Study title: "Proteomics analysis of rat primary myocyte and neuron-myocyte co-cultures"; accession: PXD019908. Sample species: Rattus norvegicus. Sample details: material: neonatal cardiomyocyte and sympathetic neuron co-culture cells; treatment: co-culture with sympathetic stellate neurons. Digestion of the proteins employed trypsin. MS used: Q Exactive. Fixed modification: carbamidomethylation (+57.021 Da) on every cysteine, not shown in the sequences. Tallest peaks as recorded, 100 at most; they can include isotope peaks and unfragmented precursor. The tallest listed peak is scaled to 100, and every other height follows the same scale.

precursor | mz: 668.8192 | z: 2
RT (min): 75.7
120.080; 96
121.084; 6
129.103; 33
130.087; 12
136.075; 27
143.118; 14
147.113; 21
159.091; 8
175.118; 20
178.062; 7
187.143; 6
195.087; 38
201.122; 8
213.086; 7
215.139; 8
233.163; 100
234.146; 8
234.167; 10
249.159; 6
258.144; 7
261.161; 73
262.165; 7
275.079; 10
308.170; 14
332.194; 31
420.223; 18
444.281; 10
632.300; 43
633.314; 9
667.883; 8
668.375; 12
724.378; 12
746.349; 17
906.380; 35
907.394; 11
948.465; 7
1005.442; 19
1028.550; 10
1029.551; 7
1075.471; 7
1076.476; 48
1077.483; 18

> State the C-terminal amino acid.
K = lysine.

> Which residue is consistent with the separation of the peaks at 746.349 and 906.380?
Measured gap 160.031 versus residue mass 160.031: a match to cysteine (C) with carbamidomethylation.

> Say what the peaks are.
y(1) +K 147.11 | y(2) +S 234.15 | y(3) +W 420.22 | y(5) +PD 632.30 | y(6) +N 746.35 | y(7) +C 906.38 | y(8) +V 1005.44 | y(9) +A 1076.48 | b(2) +FL 261.16 | b(3) +A 332.19 | y(1)-H2O 129.10 | y(1)-NH3 130.09 | a(2) 233.16 | internal PD 213.09 | internal CN 275.08 | F immonium 120.08 | W immonium 159.09 | F immonium+i 121.08 | a(2)+i 234.17 | b(2)+i 262.17 | y(9)+i 1077.48

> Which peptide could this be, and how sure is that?
1. FLAVCNPDWSK	99%

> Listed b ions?
b2 and b3.

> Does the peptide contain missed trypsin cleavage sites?
Missed cleavages: none.

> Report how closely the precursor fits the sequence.
m/z (calc) = 668.8214; error = -3.2 ppm.